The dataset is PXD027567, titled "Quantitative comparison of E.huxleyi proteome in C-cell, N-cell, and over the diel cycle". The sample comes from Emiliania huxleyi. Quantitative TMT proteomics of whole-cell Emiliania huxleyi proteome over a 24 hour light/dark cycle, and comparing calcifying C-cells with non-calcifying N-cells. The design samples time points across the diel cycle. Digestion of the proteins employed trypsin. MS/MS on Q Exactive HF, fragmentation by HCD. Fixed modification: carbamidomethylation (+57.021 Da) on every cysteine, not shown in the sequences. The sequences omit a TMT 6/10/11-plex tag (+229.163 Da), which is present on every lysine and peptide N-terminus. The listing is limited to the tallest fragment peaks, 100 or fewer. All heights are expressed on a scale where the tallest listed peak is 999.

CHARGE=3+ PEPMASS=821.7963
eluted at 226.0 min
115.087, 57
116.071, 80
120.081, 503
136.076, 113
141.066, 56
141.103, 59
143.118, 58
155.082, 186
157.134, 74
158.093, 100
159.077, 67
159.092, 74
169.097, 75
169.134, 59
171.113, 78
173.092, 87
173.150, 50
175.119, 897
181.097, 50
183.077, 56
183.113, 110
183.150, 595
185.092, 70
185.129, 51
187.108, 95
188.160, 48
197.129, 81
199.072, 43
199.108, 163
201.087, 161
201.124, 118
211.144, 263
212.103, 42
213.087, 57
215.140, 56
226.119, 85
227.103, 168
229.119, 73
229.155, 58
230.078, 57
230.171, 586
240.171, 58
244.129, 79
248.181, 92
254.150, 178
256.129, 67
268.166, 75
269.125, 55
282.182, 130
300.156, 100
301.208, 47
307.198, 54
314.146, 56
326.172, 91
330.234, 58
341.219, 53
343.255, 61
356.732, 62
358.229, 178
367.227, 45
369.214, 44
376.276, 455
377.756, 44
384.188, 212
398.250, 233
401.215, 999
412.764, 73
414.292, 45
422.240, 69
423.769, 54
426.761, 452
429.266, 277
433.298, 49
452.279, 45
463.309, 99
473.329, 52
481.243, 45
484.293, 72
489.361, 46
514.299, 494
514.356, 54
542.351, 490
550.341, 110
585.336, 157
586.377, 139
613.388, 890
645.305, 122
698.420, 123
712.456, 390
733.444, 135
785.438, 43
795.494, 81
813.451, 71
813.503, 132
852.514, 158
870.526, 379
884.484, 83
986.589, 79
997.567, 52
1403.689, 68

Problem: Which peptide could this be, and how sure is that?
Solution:
- QALAVTGPLAEADLADLALPER (confidence 99%)

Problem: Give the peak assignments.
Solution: 175.12 y1, 401.22 y3, 514.30 y4, 585.34 y5, 698.42 y6, 813.45 y7, 884.48 y8, 997.57 y9, 358.23 b1, 429.27 b2, 542.35 b3, 613.39 b4, 712.46 b5, 813.50 b6, 870.53 b7, 158.09 y1-NH3, 384.19 y3-NH3, 795.49 b6-H2O, 852.51 b7-H2O, 330.23 a1, 514.36 a3, 141.07 int(TG-H2O), 143.12 int(AV-CO), 155.08 int(GP), 157.13 int(AL-CO), 159.08 int(TG), 171.11 int(AV), 173.09 int(AE-CO), 183.08 int(AE-H2O), 183.11 int(VT-H2O), 183.15 int(PL-CO), 185.13 int(AL), 199.11 int(PE-CO), 201.09 int(AE), 201.12 int(VT), 211.14 int(PL), 227.10 int(PE), 229.12 int(DL), 256.13 int(TGP), 268.17 int(GPL), 282.18 int(PLA), 300.16 int(ADL), 369.21 int(TGPL), 230.17 whole tag

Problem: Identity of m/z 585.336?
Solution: Peak at m/z 585.336, assigned y5: the last 5 residues (ALPER), charge 1+.

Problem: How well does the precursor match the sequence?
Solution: Using the theoretical m/z of 821.7934, one obtains an error of +3.5 ppm.

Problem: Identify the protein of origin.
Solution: valine--tRNA ligase (EMIHUDRAFT_64203, R1D0Q9), residues 609 to 630.